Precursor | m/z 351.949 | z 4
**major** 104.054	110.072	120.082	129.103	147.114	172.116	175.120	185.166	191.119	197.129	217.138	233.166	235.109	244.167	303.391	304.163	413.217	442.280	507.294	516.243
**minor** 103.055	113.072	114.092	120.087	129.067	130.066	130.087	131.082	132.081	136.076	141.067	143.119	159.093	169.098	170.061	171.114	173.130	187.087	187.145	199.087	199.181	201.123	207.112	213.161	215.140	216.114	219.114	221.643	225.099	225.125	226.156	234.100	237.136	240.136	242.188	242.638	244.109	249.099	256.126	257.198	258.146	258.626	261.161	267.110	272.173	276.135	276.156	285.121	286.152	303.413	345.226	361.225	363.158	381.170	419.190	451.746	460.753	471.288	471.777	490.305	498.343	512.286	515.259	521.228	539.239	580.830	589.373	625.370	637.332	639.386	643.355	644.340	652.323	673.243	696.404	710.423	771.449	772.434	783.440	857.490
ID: MIFAGLKKPN[+0.9840]ER, near certain, 99%
PTMs: deamidation on N10; Chemical formula: C63H105N17O17S; Monoisotopic mass: 1403.7595 Da; Intensity explained: 32%; Taxon: Drosophila melanogaster; Precursor neutral mass: 1403.767 Da; Residues the ladder does not order: M1-I2, G5-L6
Peaks accounted for: y(1) = 175.120 | y(2) = 304.163 | y(3) = 419.190 | y(4) = 516.243 | y(4) 2+ = 258.626 | y(5) = 644.340 | y(6) = 772.434 | y(8) 2+ = 471.777 | y(9) 2+ = 507.294 | y(10) 2+ = 580.830 | y(2)-H2O = 286.152 | a(2) = 217.138 | internal-FAG = 276.135 | imm M = 104.054 | imm F = 120.082

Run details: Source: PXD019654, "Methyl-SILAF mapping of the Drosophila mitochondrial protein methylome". Biological source: Drosophila melanogaster. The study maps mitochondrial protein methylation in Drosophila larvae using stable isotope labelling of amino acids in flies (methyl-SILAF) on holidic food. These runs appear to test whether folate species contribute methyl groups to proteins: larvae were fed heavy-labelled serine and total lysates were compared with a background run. enzyme=trypsin. Fragmentation: HCD.